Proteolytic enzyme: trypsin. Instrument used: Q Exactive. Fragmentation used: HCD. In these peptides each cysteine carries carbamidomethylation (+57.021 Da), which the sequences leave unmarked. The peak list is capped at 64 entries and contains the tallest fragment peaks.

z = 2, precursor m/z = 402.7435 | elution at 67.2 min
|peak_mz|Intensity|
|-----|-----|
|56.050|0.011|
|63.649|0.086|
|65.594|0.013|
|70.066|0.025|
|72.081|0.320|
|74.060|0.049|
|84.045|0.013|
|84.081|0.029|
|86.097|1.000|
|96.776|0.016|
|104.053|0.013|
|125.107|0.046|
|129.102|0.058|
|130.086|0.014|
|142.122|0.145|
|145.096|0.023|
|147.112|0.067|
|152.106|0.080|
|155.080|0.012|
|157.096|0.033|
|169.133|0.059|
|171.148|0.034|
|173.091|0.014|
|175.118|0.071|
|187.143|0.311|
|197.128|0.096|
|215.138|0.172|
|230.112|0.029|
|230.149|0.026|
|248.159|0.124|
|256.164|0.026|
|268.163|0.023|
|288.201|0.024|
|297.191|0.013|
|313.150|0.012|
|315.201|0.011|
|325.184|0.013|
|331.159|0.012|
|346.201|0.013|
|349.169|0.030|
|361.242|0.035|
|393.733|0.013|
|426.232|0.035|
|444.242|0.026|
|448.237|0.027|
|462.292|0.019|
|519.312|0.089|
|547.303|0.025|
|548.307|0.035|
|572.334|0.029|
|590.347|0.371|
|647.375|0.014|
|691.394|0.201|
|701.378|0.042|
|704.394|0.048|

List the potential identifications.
{"LTAGTITK": 0.99}

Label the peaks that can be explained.
74.060 = imm. T, 84.081 = imm. K-17, 86.097 = imm. L/I, 129.102 = y1-18, 130.086 = y1-17, 145.096 = internal TA-28, 147.112 = y1, 155.080 = internal TA-18, 173.091 = internal TA, 187.143 = a2, 197.128 = b2-18, 215.138 = b2, 230.112 = internal TAG, 230.149 = y2-18, 248.159 = y2, 268.163 = b3-18, 325.184 = b4-18, 331.159 = internal TAGT, 346.201 = y7(2+), 361.242 = y3, 393.733 = parent-18(2+), 426.232 = b5-18, 444.242 = b5, 462.292 = y4, 519.312 = y5, 572.334 = y6-18, 590.347 = y6, 691.394 = y7

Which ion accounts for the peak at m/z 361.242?
The signal at m/z 361.242 corresponds to y3, namely the last 3 residues (ITK), charge 1+.

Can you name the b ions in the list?
b2 and b5.

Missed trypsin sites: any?
None.

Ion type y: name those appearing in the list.
y1, y2, y3, y4, y5, y6 and y7.